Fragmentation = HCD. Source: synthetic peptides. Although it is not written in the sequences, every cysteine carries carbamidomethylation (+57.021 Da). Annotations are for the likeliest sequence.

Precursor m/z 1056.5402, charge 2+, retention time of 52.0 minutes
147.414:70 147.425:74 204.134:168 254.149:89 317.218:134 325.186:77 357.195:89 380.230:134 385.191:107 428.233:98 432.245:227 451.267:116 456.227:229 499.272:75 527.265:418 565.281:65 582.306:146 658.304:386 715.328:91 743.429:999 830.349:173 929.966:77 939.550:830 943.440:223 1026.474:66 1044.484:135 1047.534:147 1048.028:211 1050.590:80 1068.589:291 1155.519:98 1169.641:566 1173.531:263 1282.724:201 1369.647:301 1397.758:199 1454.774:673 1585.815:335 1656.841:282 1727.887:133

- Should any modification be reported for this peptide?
  No, none to report.

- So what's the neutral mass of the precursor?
  2111.066 Da, the result of (m/z minus 1.00728) times 2.

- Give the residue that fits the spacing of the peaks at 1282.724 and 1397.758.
  The peaks are 115.034 apart, matching aspartate (D) with residue mass 115.027.

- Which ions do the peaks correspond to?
  743.429 y7+, 939.550 y9+, 1454.774 y14+, 1169.641 y11+, 527.265 b6+, 658.304 b7+, 1585.815 y15+, 1369.647 b14+, 1068.589 y10+, 1656.841 y16+, 1173.531 b12+, 456.227 b5+, 432.245 y4+, 943.440 b10+, 1048.028 parent-NH3++, 1282.724 y12+, 1397.758 y13+, 830.349 b9+, 204.134 y2+, 1047.534 parent-H2O++, 1044.484 b11+, 317.218 y3+, 1727.887 y17+, 385.191 b4+, 428.233 a5+, 1155.519 b12-H2O+, 715.328 b8+, 254.149 b3+, 357.195 a4+, 1050.590 y10-H2O+, 929.966 y18++, 499.272 a6+, 1026.474 b11-H2O+

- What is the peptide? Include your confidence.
  1. GPVMAAMGDLTEPVPTLDLGK | 98%

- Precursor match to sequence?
  From the calculated m/z, 1056.5394, an error of +0.7 ppm follows.

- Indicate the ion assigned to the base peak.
  m/z 743.429 = y7+; the last 7 residues (PTLDLGK), charge 1+.

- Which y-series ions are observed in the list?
  y2, y3, y4, y7, y9, y10, y11, y12, y13, y14, y15, y16, y17 and y18.